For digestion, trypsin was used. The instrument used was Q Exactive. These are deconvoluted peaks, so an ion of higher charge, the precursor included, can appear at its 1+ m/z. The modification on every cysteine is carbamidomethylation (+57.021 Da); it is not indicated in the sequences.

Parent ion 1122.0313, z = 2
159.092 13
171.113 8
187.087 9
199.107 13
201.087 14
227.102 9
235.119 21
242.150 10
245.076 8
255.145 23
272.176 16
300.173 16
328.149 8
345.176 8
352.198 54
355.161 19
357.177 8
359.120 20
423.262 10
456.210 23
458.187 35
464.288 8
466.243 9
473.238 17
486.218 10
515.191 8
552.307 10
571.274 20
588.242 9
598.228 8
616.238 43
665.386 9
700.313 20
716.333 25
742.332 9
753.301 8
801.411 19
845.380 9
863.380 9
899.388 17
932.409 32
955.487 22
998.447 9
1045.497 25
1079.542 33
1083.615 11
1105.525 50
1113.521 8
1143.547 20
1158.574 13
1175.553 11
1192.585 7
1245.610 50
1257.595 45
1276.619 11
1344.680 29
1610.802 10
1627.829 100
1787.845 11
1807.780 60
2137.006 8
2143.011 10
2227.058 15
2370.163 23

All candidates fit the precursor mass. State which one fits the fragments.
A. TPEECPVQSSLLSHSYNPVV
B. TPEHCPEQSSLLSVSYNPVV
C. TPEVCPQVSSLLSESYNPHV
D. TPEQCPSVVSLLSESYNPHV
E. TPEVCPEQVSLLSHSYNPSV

Option D: TPEQCPSVVSLLSESYNPHV.

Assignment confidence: confident, 99%
Fragment annotation: 171.113 = a2; 199.107 = b2; 227.102 = int. PE; 235.119 = int. PH; 255.145 = y2; 328.149 = b3; 352.198 = y3; 355.161 = int. PEQ; 456.210 = b4; 466.243 = y4; 515.191 = int. PEQC; 571.274 = y10-NH3++; 588.242 = a5; 598.228 = b5-H2O; 616.238 = b5; 716.333 = y6; 845.380 = y7; 899.388 = b8; 932.409 = y8; 998.447 = b9; 1045.497 = y9; 1113.521 = parent-NH3++; 1158.574 = y10; 1245.610 = y11; 1344.680 = y12; 1610.802 = y15-NH3; 1627.829 = y15; 1787.845 = y16